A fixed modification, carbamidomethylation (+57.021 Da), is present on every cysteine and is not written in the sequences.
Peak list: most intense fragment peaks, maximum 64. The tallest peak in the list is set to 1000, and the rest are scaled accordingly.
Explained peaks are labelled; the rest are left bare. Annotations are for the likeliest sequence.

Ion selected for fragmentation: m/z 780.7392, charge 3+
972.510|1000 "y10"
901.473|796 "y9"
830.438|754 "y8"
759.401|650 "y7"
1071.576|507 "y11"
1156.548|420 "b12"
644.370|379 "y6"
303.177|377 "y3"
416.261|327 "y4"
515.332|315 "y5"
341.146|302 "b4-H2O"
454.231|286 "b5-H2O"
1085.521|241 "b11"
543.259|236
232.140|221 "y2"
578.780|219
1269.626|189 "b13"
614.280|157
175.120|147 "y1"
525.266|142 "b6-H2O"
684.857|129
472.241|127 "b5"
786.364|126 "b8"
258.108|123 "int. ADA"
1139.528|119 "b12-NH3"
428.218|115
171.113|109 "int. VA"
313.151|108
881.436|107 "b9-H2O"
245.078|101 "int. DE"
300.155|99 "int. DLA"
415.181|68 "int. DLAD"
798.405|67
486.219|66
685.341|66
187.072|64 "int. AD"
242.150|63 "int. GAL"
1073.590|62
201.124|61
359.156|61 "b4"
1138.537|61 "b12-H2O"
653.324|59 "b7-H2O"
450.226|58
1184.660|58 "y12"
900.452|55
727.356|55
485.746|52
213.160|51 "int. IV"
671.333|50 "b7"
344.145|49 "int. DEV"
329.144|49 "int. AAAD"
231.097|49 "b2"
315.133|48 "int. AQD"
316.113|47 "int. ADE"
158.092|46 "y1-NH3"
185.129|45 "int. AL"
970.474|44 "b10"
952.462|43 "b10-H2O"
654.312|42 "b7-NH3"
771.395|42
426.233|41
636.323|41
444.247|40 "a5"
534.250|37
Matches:
1. ETGALAQDLADAIVAAADEVIAGR (confidence 0.99)
Mods: none | Calculated mass: 2339.1969 Da | Cleavages seen: 19 of 23 | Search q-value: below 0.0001 | From protein: Fumarate hydratase class II (fumC, Q5LS64) | Measured neutral mass: 2339.196 Da | Stretches of unproven order: E1-T2, G3-A4, A6-Q7, L9-A10

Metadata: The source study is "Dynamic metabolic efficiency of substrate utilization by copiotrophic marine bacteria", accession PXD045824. Species listed for the study: Alteromonas macleodii and Ruegeria pomeroyi DSS-3. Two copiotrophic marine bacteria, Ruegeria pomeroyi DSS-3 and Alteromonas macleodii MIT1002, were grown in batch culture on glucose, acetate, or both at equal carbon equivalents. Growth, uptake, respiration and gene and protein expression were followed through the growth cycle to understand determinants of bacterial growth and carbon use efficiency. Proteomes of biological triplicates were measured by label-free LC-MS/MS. Sample details: strain: DSS-3; material: cells; medium: acetate. Protein digestion was performed with trypsin. Mass spectrometer: Orbitrap Fusion.